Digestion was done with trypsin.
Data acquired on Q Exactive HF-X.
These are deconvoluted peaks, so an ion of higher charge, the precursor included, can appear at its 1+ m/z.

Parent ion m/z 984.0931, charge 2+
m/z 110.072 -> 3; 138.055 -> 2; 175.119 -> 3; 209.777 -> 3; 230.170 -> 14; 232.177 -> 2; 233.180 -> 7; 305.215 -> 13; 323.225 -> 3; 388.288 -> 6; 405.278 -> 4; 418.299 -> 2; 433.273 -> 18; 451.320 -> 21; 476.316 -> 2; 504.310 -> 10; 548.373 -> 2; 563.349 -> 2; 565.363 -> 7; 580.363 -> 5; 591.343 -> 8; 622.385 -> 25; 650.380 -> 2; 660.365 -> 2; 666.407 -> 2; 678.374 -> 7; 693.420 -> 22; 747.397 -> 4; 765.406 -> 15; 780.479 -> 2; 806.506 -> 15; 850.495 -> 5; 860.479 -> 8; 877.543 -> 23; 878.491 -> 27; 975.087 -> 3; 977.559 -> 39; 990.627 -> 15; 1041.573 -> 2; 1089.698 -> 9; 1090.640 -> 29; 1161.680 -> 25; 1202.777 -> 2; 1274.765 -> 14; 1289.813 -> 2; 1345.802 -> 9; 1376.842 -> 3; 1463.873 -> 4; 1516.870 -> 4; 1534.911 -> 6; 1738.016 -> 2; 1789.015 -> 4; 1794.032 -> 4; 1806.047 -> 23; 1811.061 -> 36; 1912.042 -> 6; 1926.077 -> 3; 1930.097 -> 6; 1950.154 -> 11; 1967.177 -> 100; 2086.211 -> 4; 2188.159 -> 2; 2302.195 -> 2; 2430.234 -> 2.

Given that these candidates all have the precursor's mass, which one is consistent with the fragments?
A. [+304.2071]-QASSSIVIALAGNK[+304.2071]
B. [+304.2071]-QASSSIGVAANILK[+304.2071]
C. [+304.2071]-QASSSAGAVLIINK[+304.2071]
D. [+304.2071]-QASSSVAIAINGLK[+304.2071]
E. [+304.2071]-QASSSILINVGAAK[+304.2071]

Select A ([+304.2071]-QASSSIVIALAGNK[+304.2071]). How many b and y ions does each candidate match? 25 for A, 14 for B, 13 for C, 12 for D and 14 for E.

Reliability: confident
Ion assignments: 305.215: whole tag, 405.278: a1, 433.273: b1, 451.320: y1, 476.316: a2, 504.310: b2, 563.349: a3, 565.363: y2, 591.343: b3, 622.385: y3, 650.380: a4, 660.365: b4-H2O, 678.374: b4, 693.420: y4, 747.397: b5-H2O, 765.406: b5, 806.506: y5, 850.495: a6, 860.479: b6-H2O, 877.543: y6, 878.491: b6, 975.087: p-H2O++, 977.559: b7, 990.627: y7, 1089.698: y8, 1090.640: b8, 1161.680: b9, 1202.777: y9, 1274.765: b10, 1289.813: y10, 1345.802: b11, 1376.842: y11, 1463.873: y12, 1516.870: b13, 1534.911: y13, 1967.177: p